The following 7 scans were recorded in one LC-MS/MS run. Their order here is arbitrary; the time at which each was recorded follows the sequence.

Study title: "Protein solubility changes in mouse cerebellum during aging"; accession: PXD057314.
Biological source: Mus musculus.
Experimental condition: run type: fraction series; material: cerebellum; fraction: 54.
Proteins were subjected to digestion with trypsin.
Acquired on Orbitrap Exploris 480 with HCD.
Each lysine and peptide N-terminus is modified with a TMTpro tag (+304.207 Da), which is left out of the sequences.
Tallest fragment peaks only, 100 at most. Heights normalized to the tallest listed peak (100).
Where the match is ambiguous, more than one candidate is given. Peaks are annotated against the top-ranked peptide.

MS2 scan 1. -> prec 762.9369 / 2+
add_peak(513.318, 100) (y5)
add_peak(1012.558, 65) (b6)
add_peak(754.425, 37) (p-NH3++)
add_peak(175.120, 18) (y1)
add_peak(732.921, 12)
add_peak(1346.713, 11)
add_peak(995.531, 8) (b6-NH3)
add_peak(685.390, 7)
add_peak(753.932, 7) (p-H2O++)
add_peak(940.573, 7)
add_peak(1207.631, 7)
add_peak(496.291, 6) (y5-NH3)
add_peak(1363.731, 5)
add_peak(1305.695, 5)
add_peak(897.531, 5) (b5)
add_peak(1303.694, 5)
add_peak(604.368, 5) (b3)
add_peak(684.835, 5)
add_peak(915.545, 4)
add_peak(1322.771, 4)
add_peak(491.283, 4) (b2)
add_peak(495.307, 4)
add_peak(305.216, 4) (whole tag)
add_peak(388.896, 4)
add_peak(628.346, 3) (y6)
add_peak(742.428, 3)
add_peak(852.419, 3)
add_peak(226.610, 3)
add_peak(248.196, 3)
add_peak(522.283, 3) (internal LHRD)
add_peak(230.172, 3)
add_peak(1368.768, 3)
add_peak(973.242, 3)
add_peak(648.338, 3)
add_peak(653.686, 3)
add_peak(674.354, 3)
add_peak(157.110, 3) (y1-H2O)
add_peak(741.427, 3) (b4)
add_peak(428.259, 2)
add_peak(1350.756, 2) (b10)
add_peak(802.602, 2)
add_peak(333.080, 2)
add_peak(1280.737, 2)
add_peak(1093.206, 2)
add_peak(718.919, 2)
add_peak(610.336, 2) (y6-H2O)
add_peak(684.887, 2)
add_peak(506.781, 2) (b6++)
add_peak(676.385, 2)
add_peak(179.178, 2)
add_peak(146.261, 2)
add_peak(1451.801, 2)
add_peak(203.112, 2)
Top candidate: GELHRDPLGAR 98%
tR = 31.1 min

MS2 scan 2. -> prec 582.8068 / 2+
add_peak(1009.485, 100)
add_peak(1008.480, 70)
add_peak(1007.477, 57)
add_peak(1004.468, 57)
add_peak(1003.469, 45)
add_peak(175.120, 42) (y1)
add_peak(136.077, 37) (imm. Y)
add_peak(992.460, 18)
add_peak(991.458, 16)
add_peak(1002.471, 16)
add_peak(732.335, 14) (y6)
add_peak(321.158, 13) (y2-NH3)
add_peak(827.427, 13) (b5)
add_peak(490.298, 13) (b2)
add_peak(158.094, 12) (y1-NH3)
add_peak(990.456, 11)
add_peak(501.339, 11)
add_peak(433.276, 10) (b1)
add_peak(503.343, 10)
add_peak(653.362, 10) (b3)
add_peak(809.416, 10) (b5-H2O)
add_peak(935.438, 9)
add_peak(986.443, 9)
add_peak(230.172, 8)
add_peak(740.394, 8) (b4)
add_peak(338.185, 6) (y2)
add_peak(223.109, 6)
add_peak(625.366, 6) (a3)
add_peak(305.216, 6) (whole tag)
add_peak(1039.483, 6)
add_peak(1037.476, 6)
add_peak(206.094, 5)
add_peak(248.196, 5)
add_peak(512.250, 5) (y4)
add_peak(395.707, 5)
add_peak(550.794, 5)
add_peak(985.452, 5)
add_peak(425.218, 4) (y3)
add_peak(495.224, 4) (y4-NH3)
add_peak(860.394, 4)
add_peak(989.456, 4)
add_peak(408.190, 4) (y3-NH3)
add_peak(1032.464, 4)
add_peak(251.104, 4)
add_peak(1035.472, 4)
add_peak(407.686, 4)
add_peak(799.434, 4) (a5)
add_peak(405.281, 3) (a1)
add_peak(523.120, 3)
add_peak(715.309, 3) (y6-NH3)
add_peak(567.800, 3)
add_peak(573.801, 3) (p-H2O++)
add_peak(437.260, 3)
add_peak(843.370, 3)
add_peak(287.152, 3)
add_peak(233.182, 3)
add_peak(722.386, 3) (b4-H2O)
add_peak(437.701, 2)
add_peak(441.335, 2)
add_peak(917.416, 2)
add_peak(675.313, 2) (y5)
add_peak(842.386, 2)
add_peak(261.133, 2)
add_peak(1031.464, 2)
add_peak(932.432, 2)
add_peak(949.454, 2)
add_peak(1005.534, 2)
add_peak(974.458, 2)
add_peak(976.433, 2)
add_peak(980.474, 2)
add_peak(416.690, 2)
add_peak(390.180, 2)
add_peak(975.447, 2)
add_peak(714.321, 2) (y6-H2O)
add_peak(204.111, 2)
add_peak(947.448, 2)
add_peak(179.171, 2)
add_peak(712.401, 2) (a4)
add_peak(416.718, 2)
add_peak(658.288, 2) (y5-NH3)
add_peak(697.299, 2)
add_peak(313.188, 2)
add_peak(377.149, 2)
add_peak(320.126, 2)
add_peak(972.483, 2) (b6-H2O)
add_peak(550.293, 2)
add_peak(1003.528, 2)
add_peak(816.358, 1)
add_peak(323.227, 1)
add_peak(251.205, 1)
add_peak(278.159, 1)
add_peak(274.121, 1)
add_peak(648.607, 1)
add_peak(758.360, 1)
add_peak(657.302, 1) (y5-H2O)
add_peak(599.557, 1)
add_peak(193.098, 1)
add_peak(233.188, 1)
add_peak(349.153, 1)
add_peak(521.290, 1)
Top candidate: QGYSSYR 99%
tR = 21.3 min

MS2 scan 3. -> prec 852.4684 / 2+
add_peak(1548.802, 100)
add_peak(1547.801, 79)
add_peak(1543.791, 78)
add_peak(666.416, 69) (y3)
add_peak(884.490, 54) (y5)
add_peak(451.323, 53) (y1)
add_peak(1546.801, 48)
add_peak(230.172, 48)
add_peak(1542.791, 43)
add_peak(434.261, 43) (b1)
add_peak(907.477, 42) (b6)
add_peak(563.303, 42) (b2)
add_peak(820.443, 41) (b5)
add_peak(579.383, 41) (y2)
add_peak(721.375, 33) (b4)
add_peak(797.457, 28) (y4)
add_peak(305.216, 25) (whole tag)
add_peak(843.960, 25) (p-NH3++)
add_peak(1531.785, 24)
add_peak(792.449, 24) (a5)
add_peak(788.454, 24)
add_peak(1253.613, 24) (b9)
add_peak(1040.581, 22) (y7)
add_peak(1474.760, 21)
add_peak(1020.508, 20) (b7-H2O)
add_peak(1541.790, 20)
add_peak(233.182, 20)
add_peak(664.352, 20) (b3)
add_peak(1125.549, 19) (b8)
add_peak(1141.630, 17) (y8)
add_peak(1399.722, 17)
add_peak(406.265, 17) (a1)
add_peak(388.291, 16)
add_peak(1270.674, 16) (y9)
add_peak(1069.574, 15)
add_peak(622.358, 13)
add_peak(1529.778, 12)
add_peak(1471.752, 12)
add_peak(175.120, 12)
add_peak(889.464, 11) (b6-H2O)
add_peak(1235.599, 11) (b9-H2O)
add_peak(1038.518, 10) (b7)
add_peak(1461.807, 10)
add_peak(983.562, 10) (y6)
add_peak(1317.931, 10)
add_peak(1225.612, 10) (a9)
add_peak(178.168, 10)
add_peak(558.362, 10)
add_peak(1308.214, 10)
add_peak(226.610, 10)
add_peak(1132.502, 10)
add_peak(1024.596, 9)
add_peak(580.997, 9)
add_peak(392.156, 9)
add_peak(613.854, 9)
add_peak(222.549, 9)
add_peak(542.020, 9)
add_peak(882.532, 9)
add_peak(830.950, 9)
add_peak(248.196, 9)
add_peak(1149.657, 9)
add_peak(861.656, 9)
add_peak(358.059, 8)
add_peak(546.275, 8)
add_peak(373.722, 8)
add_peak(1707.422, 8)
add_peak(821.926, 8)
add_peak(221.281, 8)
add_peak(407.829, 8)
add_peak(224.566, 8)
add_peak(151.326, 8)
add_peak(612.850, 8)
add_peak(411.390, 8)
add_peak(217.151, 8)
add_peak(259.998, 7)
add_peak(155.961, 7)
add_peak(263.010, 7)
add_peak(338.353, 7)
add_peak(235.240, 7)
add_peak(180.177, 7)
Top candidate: EETGVSMSQK 99%
tR = 54.1 min

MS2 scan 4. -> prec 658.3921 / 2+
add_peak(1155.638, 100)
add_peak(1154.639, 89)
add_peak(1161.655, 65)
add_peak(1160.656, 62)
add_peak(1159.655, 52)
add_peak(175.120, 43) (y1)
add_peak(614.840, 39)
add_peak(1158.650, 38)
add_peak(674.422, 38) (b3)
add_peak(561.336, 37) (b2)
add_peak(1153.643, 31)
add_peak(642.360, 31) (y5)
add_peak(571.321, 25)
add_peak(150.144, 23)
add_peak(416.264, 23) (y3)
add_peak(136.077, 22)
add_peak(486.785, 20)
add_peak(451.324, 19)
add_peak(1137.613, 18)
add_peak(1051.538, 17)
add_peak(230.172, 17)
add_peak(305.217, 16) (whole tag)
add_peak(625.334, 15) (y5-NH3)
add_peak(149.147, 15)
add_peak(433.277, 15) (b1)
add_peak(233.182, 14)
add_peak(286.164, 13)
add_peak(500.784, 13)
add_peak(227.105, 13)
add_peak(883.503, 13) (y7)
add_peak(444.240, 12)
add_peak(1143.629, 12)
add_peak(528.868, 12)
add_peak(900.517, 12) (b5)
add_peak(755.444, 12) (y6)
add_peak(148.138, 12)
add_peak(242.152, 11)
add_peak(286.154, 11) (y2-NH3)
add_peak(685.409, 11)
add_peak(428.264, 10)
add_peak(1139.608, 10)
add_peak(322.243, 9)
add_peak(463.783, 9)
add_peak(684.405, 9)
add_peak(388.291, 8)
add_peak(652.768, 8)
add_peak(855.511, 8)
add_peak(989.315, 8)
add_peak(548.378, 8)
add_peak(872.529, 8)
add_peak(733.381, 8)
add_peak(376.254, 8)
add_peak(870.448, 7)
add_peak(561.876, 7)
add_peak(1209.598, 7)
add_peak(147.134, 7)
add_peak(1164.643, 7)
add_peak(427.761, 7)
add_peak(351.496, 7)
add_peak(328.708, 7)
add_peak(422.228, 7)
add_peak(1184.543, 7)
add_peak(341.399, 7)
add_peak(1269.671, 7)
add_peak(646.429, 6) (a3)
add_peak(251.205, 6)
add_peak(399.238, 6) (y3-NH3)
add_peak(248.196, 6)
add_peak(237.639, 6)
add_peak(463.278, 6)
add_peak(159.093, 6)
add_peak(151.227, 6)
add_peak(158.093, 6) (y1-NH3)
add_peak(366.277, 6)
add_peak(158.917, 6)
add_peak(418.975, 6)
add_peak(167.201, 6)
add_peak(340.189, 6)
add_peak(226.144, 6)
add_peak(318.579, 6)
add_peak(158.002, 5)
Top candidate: QQLPEIQR 98%
tR = 54.1 min

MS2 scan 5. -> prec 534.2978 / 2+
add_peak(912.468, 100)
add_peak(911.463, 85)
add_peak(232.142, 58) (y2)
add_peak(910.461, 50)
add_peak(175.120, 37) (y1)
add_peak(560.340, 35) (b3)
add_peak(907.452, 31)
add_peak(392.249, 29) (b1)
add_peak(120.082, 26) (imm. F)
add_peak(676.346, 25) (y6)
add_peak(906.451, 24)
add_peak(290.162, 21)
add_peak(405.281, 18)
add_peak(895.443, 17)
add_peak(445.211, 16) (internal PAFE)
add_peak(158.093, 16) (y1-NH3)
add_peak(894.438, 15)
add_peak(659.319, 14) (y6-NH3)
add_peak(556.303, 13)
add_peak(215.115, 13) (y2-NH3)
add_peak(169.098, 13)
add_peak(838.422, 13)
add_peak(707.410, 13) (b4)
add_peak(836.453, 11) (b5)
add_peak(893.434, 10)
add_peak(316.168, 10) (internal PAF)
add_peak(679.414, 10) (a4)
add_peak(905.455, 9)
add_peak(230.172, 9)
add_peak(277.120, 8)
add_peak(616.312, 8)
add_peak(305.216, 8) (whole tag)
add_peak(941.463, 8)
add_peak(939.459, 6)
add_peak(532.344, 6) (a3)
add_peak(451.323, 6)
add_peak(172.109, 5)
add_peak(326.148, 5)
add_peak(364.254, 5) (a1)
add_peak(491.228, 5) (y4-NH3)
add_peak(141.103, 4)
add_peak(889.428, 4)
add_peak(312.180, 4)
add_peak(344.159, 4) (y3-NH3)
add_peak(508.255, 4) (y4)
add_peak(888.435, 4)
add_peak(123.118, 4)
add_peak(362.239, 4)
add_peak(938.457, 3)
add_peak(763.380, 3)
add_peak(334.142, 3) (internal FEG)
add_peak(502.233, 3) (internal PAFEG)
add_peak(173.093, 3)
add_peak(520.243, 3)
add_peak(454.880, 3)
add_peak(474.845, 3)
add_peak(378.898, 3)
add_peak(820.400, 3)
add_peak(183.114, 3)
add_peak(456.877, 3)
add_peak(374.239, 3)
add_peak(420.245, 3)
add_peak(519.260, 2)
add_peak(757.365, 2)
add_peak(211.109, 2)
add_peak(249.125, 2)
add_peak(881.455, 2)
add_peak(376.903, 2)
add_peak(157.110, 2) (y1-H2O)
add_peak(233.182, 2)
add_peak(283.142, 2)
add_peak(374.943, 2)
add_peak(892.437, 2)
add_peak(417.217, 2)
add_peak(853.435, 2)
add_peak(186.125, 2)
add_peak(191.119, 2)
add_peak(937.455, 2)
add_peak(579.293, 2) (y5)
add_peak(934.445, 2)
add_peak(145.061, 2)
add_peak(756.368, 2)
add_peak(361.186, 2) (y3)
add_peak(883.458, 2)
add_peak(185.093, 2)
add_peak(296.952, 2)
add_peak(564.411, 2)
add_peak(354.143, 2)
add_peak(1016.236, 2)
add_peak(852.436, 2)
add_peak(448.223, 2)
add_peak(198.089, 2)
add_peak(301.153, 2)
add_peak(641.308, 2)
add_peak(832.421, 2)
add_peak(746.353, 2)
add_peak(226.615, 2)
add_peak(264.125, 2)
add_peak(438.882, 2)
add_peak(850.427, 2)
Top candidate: SPAFEGR 99%
tR = 30.6 min

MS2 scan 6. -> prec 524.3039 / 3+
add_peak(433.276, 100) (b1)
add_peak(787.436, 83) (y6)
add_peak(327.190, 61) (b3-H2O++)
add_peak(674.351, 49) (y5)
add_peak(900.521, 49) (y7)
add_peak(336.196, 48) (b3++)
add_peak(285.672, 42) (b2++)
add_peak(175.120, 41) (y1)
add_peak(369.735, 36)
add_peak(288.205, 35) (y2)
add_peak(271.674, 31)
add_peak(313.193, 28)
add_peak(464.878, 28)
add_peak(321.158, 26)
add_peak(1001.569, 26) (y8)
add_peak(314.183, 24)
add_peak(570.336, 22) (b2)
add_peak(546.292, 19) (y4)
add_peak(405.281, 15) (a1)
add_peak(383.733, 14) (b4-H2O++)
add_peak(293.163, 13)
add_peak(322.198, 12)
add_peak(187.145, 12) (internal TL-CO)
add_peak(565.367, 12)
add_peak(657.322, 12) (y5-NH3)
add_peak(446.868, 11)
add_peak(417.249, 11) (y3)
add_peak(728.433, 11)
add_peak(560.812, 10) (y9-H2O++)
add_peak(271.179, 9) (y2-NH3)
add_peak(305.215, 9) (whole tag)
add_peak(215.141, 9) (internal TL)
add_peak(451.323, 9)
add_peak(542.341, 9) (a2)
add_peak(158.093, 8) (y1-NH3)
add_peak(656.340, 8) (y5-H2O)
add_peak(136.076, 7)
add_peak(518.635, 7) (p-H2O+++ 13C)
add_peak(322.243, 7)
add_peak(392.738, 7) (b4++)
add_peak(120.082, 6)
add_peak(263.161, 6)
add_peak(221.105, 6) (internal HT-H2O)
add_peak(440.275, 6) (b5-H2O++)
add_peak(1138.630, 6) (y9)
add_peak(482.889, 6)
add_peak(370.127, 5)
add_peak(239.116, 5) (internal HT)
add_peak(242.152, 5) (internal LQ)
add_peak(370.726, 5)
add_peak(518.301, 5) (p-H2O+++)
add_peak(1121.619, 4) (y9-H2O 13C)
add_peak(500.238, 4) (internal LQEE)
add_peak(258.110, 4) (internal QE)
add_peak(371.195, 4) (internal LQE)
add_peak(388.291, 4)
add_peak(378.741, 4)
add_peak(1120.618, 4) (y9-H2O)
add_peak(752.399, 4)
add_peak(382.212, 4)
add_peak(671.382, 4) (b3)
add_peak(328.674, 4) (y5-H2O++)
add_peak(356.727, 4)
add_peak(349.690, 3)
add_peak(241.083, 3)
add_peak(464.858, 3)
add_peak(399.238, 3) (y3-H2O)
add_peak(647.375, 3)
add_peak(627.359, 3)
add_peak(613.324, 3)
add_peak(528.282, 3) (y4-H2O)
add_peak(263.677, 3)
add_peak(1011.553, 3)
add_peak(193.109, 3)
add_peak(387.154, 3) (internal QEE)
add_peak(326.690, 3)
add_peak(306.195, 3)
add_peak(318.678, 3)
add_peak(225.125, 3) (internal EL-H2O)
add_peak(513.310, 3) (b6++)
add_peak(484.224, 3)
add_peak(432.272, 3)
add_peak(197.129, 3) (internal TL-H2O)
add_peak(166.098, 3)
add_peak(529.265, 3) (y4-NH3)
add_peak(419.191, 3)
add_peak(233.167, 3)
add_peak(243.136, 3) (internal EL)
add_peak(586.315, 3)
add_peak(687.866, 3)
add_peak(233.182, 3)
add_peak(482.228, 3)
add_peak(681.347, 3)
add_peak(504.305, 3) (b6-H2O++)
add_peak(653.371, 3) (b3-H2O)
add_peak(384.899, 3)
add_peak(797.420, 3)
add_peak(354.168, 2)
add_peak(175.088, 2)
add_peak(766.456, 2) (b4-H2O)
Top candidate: QHTLLQEELR 99%
tR = 58.0 min

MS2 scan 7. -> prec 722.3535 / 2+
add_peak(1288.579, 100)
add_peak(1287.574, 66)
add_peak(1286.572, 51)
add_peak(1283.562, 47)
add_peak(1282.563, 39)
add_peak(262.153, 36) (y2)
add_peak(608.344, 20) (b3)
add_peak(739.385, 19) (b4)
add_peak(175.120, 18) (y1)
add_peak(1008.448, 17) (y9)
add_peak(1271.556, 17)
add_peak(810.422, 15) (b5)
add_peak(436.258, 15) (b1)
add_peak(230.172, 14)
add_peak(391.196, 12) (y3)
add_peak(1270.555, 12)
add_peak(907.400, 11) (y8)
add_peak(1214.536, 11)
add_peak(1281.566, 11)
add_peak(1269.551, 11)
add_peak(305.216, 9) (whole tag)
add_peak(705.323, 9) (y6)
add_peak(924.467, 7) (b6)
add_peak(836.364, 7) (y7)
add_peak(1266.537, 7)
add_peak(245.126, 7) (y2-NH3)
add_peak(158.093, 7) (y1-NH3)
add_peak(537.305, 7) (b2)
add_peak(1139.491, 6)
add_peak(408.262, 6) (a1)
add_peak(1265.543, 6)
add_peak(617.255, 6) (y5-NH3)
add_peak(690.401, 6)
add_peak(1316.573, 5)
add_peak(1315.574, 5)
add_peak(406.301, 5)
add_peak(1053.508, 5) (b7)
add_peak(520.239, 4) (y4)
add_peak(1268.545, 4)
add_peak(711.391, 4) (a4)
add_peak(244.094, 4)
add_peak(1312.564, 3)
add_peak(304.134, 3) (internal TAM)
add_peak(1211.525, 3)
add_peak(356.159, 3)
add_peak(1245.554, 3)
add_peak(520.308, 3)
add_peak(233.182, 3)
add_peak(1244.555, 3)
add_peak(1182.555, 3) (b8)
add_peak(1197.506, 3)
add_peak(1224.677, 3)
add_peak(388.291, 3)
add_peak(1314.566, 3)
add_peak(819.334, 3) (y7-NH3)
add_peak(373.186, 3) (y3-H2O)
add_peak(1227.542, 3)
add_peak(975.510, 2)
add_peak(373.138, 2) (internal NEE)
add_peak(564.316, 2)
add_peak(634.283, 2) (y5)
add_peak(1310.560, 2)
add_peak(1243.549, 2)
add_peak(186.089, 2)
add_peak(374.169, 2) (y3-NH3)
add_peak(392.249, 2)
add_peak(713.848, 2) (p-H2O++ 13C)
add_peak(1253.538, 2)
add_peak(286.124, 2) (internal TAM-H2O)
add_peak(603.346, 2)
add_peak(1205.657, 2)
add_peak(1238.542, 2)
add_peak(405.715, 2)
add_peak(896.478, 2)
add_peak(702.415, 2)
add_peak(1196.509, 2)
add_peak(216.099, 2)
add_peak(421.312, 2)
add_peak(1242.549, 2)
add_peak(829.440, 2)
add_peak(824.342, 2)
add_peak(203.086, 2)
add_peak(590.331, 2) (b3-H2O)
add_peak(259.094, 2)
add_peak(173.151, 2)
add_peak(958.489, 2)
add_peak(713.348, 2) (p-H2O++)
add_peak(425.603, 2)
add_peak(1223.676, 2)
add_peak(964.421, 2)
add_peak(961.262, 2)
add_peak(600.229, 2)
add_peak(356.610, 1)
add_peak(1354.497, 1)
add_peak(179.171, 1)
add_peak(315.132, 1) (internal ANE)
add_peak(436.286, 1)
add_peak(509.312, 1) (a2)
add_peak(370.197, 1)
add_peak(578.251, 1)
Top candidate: MTAMANEESR 99%
tR = 43.3 min